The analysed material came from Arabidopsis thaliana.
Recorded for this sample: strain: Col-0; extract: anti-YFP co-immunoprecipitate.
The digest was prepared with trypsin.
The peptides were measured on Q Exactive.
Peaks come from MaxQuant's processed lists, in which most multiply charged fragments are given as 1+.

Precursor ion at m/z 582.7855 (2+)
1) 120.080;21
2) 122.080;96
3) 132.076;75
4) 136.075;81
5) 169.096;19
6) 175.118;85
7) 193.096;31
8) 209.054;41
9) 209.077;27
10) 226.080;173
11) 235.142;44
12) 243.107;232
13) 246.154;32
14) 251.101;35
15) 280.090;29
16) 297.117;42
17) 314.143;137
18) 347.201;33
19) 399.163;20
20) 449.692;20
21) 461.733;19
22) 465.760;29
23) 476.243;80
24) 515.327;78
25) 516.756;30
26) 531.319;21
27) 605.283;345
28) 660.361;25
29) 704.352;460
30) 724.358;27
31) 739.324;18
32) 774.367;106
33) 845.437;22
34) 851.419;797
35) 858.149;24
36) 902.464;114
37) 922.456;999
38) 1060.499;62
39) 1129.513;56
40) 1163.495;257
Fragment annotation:
ion	m/z
y1	175.118
y2	246.154
y3	347.201
y4	476.243
y5	605.283
y6	704.352
y7	851.419
y8	922.456
y8²⁺	461.733
b2	243.107
b3	314.143
y9-H2O²⁺	516.756
b2-NH3	226.080
b3-NH3	297.117
imm F	120.080
Leading candidate: NQAFVEETAR
Estimated confidence: 99%
Monoisotopic mass: 1163.5571 Da; Backbone bonds with an ion: 8 of 9; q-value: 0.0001; Measured neutral mass: 1163.556 Da